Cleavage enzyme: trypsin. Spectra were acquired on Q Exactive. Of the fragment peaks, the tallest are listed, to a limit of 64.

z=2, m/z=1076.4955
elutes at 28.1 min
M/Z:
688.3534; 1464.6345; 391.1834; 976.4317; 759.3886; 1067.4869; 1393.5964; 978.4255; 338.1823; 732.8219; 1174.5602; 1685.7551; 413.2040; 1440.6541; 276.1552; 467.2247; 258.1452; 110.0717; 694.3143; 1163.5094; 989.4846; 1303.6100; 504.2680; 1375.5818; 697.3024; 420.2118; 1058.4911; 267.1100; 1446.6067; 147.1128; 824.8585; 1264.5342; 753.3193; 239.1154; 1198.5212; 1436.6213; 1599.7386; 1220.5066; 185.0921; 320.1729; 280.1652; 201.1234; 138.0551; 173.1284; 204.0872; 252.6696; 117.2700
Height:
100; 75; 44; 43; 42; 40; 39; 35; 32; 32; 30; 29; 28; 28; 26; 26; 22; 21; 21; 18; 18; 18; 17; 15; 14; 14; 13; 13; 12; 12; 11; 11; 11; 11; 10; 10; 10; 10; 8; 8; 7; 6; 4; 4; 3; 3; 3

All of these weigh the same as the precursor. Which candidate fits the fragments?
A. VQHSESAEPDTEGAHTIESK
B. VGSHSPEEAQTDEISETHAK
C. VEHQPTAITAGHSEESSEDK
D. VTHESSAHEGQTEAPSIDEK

D.

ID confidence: 0.99
Fragment matches: 688.35 y6; 1464.63 b14; 391.18 y3; 976.43 y18²⁺; 759.39 y7; 1067.49 parent-H2O²⁺; 1393.60 b13; 978.43 b9; 338.18 b3; 732.82 b14²⁺; 1174.56 y11; 1685.76 y16; 413.20 internal PSID; 1440.65 y13; 276.16 y2; 467.22 b4; 258.15 y2-H2O; 110.07 immonium H; 694.31 b7-H2O; 1163.51 b11; 989.48 y9; 1303.61 y12; 504.27 y4; 1375.58 b13-H2O; 697.30 b13²⁺; 267.11 internal HE; 147.11 y1; 824.86 b16²⁺; 239.12 internal TH; 185.09 internal PS; 320.17 b3-H2O; 201.12 b2; 173.13 a2